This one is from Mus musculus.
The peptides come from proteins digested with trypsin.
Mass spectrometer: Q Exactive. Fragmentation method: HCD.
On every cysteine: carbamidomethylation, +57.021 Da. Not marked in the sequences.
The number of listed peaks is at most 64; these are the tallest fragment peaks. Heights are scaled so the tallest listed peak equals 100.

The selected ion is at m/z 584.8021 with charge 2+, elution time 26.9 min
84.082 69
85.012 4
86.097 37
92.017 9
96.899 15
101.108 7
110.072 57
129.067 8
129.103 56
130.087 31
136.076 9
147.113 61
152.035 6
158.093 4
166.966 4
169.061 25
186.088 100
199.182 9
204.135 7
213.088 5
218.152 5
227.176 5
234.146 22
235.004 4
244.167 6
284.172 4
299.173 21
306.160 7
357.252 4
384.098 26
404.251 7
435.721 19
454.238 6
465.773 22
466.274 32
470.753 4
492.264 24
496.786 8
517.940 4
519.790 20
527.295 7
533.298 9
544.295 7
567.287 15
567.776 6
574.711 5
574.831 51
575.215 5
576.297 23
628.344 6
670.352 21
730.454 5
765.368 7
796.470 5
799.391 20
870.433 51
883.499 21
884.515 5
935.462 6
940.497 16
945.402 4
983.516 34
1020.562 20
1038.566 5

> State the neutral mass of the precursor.
Result 1167.590 Da; calc: (m/z − 1.00728) × 2.

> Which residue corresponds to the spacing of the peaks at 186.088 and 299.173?
The residue matching the gap of 113.085 is leucine or isoleucine (L/I), residue mass 113.084.

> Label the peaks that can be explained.
147.11 is y1 +K, 234.15 is y2 +S, 404.25 is y4 +GI, 533.30 is y5 +E, 670.35 is y6 +H, 799.39 is y7 +E, 870.43 is y8 +A, 435.72 is y8^2+, 983.52 is y9 +L, 492.26 is y9^2+, 186.09 is b2 +GQ, 299.17 is b3 +L, 935.46 is b9, 129.10 is y1-H2O, 130.09 is y1-NH3, 169.06 is b2-NH3, 158.09 is a2, 576.30 is precursor-NH3^2+, 84.08 is K-NH3 immonium, 86.10 is L/I immonium, 101.11 is K immonium, 110.07 is H immonium

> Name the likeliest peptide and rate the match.
GQLAEHEGISK
Estimated probability: 0.99
Not ruled out: n/a

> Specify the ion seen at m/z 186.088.
The peak at m/z 186.088 is b2: the first 2 residues (GQ), charge 1+.